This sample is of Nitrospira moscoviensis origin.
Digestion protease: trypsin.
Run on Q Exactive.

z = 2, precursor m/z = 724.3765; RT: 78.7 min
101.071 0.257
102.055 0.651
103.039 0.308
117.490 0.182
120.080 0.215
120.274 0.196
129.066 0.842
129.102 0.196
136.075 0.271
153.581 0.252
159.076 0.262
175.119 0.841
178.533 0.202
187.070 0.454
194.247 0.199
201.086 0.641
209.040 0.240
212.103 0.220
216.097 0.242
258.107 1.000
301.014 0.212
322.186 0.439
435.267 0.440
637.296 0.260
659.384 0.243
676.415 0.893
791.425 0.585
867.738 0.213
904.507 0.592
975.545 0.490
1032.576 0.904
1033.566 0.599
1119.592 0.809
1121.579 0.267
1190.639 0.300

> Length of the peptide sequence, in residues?
Its length is 14 residues.

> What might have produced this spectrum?
- AGEASGALDQILFR 0.99

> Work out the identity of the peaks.
| m/z | ion |
|---|---|
| 101.071 | a2 |
| 102.055 | imm(E) |
| 120.080 | imm(F) |
| 129.066 | b2 |
| 159.076 | AS internal |
| 175.119 | y1 |
| 187.070 | GE internal |
| 201.086 | EA internal |
| 216.097 | ASG internal |
| 258.107 | b3 |
| 322.186 | y2 |
| 435.267 | y3 |
| 659.384 | y5-NH3 |
| 676.415 | y5 |
| 791.425 | y6 |
| 904.507 | y7 |
| 975.545 | y8 |
| 1032.576 | y9 |
| 1119.592 | y10 |
| 1190.639 | y11 |

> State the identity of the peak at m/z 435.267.
The identity of the m/z 435.267 peak is y3: the last 3 residues (LFR), charge 1+.